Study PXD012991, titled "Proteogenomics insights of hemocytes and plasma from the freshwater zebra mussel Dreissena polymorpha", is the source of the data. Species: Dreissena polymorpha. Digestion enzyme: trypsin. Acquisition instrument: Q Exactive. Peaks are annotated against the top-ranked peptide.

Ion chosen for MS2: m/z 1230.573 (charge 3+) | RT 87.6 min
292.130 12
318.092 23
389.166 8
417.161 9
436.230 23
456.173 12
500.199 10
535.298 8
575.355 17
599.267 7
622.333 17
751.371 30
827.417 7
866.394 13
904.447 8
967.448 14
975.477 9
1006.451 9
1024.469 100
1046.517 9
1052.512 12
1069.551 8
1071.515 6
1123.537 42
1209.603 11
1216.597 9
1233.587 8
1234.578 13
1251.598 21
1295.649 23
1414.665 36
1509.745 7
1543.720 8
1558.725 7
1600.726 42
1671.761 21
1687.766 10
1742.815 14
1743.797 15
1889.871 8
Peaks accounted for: y3 +FNR (436.23), y4 +V (535.30), y5 +S (622.33), y6 +E (751.37), y7 +D (866.39), y8 +T (967.45), y9 +G (1024.47), y10 +V (1123.54), y11 +Q (1251.60), y12 +Y (1414.67), y14 +GE (1600.73), y15 +A (1671.76), y16 +A (1742.82), y17 +F (1889.87), b3 +SDD (318.09), b4 +V (417.16), b16 (1558.73), b17 +E (1687.77), y9-18 (1006.45), y11-18 (1233.59), y11-17 (1234.58), b5-18 (500.20), b6-18 (599.27), a4 (389.17), internal-YQ (292.13)
Sequence: SDDVTVDAGLAAKEADELFAAGEYQVGTDESVFNR
P(correct): 99%
Mods: none
Monoisotopic mass: 3688.7017 Da
Backbone bonds with an ion: 18 of 34
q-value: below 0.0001
Source protein: Annexin (DPMN_098065, A0A9D4R6A9)
Organism: Dreissena polymorpha
Order taken from the database: S1-D3, T5-D16, G22-E23, F33-R35